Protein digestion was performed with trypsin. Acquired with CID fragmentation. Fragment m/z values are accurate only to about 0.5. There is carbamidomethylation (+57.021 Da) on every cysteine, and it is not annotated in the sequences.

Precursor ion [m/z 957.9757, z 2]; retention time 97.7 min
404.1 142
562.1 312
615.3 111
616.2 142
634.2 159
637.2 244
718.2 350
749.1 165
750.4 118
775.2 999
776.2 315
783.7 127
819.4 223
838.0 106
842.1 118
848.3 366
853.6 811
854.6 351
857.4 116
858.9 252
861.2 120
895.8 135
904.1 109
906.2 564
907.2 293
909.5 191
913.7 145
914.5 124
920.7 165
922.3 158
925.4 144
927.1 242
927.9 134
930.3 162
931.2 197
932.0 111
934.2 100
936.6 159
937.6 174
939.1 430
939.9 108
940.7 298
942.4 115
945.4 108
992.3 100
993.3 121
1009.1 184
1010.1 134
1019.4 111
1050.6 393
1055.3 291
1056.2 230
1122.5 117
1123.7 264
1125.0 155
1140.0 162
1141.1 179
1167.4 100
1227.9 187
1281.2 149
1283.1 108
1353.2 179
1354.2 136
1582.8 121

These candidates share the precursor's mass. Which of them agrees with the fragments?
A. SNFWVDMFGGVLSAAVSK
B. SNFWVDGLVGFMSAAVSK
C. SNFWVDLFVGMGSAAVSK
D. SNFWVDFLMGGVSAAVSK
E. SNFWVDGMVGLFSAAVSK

D. Matched fragment ions of the b and y series: 11 for A, 10 for B, 13 for C, 15 for D and 11 for E.

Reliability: firm, 99%
Fragment ions: 775.2 [y9], 906.2 [y10], 848.3 [y16-18^2+], 718.2 [y8], 776.2 [y9 isotope], 562.1 [y6], 907.2 [y10 isotope], 1009.1 [b8], 749.1 [b6], 404.1 [y4], 1010.1 [b8 isotope], 783.7 [y15^2+], 857.4 [y16^2+], 1019.4 [y11], 992.3 [b8-17]